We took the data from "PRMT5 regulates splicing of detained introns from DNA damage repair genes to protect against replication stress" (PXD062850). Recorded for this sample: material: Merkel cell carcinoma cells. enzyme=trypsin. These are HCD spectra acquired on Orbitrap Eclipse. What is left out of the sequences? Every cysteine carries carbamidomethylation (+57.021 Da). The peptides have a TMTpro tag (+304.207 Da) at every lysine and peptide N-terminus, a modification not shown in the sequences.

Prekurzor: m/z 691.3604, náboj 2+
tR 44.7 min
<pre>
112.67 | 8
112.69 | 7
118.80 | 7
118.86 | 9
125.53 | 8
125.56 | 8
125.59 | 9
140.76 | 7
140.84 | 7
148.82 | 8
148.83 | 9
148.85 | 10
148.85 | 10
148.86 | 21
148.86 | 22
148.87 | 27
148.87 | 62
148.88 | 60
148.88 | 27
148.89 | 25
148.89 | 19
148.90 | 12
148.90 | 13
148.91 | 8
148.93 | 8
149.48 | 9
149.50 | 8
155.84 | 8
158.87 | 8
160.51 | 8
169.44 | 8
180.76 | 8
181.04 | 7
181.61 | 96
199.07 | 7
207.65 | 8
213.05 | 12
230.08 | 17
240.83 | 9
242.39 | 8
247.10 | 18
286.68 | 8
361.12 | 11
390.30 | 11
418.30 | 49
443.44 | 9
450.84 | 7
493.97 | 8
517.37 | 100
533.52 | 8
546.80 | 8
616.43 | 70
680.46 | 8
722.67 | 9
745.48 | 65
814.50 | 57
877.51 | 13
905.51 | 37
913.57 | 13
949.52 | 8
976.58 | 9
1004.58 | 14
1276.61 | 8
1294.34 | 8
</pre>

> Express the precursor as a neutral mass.
Taking the proton mass 1.00728 off the m/z and then multiplying by 2 gives 1380.706 Da.

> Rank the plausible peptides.
LVVECVMNN
Confidence in the match: 99%
Also possible: nothing close

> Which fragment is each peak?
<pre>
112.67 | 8 n/a
112.69 | 7 n/a
118.80 | 7 n/a
118.86 | 9 n/a
125.53 | 8 n/a
125.56 | 8 n/a
125.59 | 9 n/a
140.76 | 7 n/a
140.84 | 7 n/a
148.82 | 8 n/a
148.83 | 9 n/a
148.85 | 10 n/a
148.85 | 10 n/a
148.86 | 21 n/a
148.86 | 22 n/a
148.87 | 27 n/a
148.87 | 62 n/a
148.88 | 60 n/a
148.88 | 27 n/a
148.89 | 25 n/a
148.89 | 19 n/a
148.90 | 12 n/a
148.90 | 13 n/a
148.91 | 8 n/a
148.93 | 8 n/a
149.48 | 9 n/a
149.50 | 8 n/a
155.84 | 8 n/a
158.87 | 8 n/a
160.51 | 8 n/a
169.44 | 8 n/a
180.76 | 8 n/a
181.04 | 7 n/a
181.61 | 96 n/a
199.07 | 7 n/a
207.65 | 8 n/a
213.05 | 12 n/a
230.08 | 17 y2-NH3
240.83 | 9 n/a
242.39 | 8 n/a
247.10 | 18 y2
286.68 | 8 n/a
361.12 | 11 y3-NH3
390.30 | 11 a1
418.30 | 49 b1
443.44 | 9 n/a
450.84 | 7 n/a
493.97 | 8 n/a
517.37 | 100 b2
533.52 | 8 n/a
546.80 | 8 n/a
616.43 | 70 b3
680.46 | 8 n/a
722.67 | 9 n/a
745.48 | 65 b4
814.50 | 57 n/a
877.51 | 13 a5
905.51 | 37 b5
913.57 | 13 n/a
949.52 | 8 n/a
976.58 | 9 a6
1004.58 | 14 b6
1276.61 | 8 n/a
1294.34 | 8 n/a
</pre>

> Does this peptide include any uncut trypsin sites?
No site was missed.